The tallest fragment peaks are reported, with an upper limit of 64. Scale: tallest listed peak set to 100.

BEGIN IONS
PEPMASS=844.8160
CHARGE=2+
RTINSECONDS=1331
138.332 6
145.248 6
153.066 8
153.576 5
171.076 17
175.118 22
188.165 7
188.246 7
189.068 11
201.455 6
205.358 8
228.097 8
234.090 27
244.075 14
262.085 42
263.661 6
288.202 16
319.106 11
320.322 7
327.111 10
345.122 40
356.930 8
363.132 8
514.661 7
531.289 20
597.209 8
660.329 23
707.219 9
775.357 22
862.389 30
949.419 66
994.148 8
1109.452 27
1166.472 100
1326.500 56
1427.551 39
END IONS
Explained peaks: 175.118 is y_1 +R, 288.202 is y_2 +I, 531.289 is y_4 +NE, 660.329 is y_5 +E, 775.357 is y_6 +D, 862.389 is y_7 +S, 949.419 is y_8 +S, 1109.452 is y_9 +C(cam), 1166.472 is y_10 +G, 1326.500 is y_11 +C(cam), 1427.551 is y_12 +T, 262.085 is b_2 +C(cam)T, 363.132 is b_3 +T, 244.075 is b_2-H2O, 345.122 is b_3-H2O, 234.090 is a_2, 319.106 is int TC(cam)G
Leading candidate: C(cam)TTC(cam)GC(cam)SSDENEIR
Probability correct: 0.99
Explained intensity: 78%
Bond coverage: 11 of 13
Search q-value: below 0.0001
Source protein: Hydrogenase accessory protein HypB (Fjoh_3904, A5FD02)
Position in protein: 2-15
Species: Flavobacterium johnsoniae
Precursor neutral mass: 1687.617 Da
Order not fixed by the main ion series: C1-T2, N11-E12

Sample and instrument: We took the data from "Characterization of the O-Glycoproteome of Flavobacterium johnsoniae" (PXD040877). Sampled organism(s): Flavobacterium johnsoniae UW101. Experimental condition: strain: UW101; extract: SDS-PAGE gel bands, trypsin digest. Protein cleavage by trypsin. Measurements were performed with Orbitrap Fusion Lumos as the instrument.